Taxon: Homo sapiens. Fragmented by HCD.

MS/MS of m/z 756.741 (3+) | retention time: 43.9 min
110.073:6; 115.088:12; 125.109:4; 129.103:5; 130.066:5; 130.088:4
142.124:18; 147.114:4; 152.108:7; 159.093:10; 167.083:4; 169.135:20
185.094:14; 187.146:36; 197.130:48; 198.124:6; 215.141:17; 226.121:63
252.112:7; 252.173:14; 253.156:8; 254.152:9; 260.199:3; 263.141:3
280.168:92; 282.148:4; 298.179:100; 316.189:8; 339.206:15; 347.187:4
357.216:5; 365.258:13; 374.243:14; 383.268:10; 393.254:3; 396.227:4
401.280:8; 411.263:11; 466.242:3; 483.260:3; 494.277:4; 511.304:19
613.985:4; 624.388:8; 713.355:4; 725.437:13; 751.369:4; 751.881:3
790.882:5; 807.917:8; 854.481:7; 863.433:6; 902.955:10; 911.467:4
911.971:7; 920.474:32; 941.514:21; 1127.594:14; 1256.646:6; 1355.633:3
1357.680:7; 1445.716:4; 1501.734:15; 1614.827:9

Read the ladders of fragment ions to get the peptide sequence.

In neutral form, the 3+ precursor at m/z 756.741 has a mass of 2267.201 Da.

From the C-terminus, the y series, with water plus one proton (19.018) as its origin:
y1 147.114: +128.096 = K
y2 260.199: +113.085 = L/I
y3 374.243: +114.044 = N
y4 511.304: +137.061 = H
y5 624.388: +113.084 = L/I
y6 725.437: +101.049 = T
y7 854.481: +129.044 = E
y8 941.514: +87.033 = S
y9 1127.594: +186.080 = W
y10 1256.646: +129.052 = E
y11 1357.680: +101.034 = T
y13 1501.734: +144.054 = a gap consistent with G + S
y14 1614.827: +113.093 = L/I
Spacing between the final y ion and MH+: 653.38 = a gap that this step does not resolve

b series, reading in from the N-terminus, initial value a proton (1.007):
b2 215.141: +214.134 = a gap consistent with L/I + T
b3 316.189: +101.048 = T

b 316.189 plus y 1614.827 differs from the neutral mass plus two protons by 338.20 = a gap that this step does not resolve

Reading, N- to C-terminus: [214.134 Da]T[338.20 Da]L[144.054 Da]TEWSETLHNLK (unresolved stretches are given as masses). Read L as L or I.

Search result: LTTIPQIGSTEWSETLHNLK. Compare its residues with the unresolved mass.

214.134 = LT (calculated 214.132)
338.20 = IPQ (calculated 338.195)
144.054 = GS (calculated 144.053)
Peptide mass: 2267.180 Da (calculated).

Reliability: 99%
Peak identities: imm H 110.073; y1-H2O 129.103; y1-NH3 130.088; y1 147.114; imm W 159.093; a2 187.146; b2-H2O 197.130; int. PQ-CO 198.124; b2 215.141; int. PQ 226.121; int. HN 252.112; y2 260.199; b3-H2O 298.179; b3 316.189; int. IPQ 339.206; y3-NH3 357.216; y3 374.243; int. PQIG 396.227; b4-H2O 411.263; int. TLHN 466.242; int. PQIGS 483.260; y4-NH3 494.277; y4 511.304; y5 624.388; y6 725.437; y13++ 751.369; y14++ 807.917; y7 854.481; y15-NH3++ 863.433; y16-H2O++ 911.467; y16-H2O++ isotope 911.971; y16++ 920.474; y8 941.514; y9 1127.594; y10 1256.646; y11 1357.680; y13 1501.734; y14 1614.827